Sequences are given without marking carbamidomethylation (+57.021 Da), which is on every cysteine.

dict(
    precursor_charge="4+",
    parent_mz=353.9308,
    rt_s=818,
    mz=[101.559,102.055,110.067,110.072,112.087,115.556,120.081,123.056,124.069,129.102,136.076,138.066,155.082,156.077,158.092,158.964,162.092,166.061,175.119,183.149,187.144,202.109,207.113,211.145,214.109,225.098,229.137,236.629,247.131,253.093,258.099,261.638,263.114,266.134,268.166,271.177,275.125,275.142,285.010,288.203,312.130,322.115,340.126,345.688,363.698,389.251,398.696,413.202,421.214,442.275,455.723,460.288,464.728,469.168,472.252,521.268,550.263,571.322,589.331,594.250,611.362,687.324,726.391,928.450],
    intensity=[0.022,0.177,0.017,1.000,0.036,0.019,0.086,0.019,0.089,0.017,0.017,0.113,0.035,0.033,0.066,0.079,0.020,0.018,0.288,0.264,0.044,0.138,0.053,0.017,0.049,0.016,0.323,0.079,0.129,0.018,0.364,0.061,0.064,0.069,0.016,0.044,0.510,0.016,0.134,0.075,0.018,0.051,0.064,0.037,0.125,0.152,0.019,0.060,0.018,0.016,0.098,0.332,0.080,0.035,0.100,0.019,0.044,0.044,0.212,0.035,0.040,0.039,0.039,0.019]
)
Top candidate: HHPISDHEATLR
Confidence: 0.50
Alternative assignments: HHPLSDHEATLR, 0.50
Leucine and isoleucine cannot be told apart here.
Identified fragments for the first candidate:
175.119 → y1
288.203 → y2
389.251 → y3
460.288 → y4
589.331 → y5
726.391 → y6
363.698 → y6 2+
421.214 → y7 2+
928.450 → y8
464.728 → y8 2+
521.268 → y9 2+
275.125 → b2
138.066 → b2 2+
687.324 → b6
158.092 → y1-NH3
271.177 → y2-NH3
442.275 → y4-H2O
571.322 → y5-H2O
455.723 → y8-H2O 2+
247.131 → a2
183.149 → int PI-CO
211.145 → int PI
225.098 → int DH-CO
253.093 → int DH
322.115 → int SDH-H2O
340.126 → int SDH
413.202 → int PISD
469.168 → int SDHE
550.263 → int PISDH
102.055 → immonium E
110.072 → immonium H
112.087 → immonium R-NH3

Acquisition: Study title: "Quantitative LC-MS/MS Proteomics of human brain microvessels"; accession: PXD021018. The origin of the sample is Homo sapiens. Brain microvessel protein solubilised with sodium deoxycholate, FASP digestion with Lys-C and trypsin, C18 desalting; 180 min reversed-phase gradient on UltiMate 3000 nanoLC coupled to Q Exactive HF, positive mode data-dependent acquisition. Recorded for this sample: material: brain microvessels; extract: tryptic peptides (FASP). Enzymatic digestion was performed using trypsin. Note that the data were acquired on Q Exactive HF with HCD fragmentation.